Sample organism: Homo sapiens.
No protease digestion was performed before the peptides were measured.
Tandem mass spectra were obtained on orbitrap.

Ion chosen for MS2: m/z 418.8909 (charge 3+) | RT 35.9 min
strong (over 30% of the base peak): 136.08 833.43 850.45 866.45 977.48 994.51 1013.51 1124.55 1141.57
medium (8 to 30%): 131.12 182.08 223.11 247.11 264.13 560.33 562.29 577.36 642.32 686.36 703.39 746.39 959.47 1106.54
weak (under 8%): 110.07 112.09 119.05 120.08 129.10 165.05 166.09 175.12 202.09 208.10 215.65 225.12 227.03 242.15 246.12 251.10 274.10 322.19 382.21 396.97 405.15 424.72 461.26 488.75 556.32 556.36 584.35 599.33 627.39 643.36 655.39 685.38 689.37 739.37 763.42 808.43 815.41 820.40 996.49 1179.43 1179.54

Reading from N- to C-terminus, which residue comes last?
Phenylalanine, written F.

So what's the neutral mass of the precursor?
It comes to 1253.651 Da, via (m/z − 1.00728) × 3.

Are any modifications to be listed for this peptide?
No reportable modification.

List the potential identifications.
#1 IQYSGEVRRF	near certain, 99%

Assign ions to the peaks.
{"y8": 1013.51, "y9": 1141.57, "immonium Y": 136.08, "y9-NH3": 1124.55, "y7-NH3": 833.43, "y7": 850.45, "y6-NH3": 746.39, "y4": 577.36, "y4-NH3": 560.33, "y9-H2O^2": 562.29, "YS-CO internal": 223.11, "b2-NH3": 225.12, "y2": 322.19, "b2": 242.15, "y5-NH3": 689.37, "immonium F": 120.08, "SGE internal": 274.10, "y8-NH3": 996.49, "YS internal": 251.10, "y6^2": 382.21, "immonium R-NH3": 112.09, "y6": 763.42, "y3-NH3": 461.26, "y1": 166.09}

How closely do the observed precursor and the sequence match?
Using the theoretical m/z of 418.8912, one obtains an error of -0.6 ppm.

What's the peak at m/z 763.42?
Assignment for m/z 763.42: y6, i.e. the last 6 residues (GEVRRF), charge 1+.

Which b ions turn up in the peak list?
b2.

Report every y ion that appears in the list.
y1, y2, y4, y6, y7, y8 and y9.